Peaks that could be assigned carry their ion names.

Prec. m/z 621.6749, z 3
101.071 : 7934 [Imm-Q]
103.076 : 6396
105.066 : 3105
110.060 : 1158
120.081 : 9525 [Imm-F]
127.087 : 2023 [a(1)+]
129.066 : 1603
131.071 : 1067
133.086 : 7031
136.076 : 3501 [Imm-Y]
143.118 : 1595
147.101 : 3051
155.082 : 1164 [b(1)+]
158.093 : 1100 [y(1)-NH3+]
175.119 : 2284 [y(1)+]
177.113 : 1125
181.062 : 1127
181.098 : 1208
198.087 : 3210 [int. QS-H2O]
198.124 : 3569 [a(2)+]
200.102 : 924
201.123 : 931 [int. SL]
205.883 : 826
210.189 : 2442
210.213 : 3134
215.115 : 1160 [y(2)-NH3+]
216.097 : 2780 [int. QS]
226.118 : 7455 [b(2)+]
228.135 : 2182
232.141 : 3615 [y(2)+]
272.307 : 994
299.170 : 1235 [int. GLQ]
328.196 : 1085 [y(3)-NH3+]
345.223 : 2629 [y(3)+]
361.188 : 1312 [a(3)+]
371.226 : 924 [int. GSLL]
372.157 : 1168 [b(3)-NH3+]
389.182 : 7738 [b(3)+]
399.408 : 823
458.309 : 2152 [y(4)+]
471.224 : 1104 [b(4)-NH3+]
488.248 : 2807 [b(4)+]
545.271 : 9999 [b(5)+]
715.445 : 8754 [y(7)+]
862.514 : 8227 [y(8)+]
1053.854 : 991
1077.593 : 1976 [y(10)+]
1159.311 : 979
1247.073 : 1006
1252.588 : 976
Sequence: [Delta:H(2)C(2)]-QAYVGLQSQFGSLLLGR
Probability correct: 0.90
Close rivals: -
Theoretical neutral mass: 1862.0050 Da
Error: -1.2 ppm
Intensity explained: 70%
Cleavages seen: 12 of 16
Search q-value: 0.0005
Residues the ladder does not order: L6-Q7, S8-Q9, G11-L13

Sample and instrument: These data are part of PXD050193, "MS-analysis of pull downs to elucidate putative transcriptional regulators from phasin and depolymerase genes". Taxon: Cupriavidus necator H16. Experimental condition: strain: Re2058/pCB113 (derived from H16); material: promoter pull-down eluate from crude protein extract; medium: mineral salts medium with canola oil and urea; treatment: promoter DNA pull-down. Peptides were produced with trypsin as the protease. The peptides were measured on Q Exactive HF. Peaks come from MaxQuant's processed lists, in which most multiply charged fragments are given as 1+.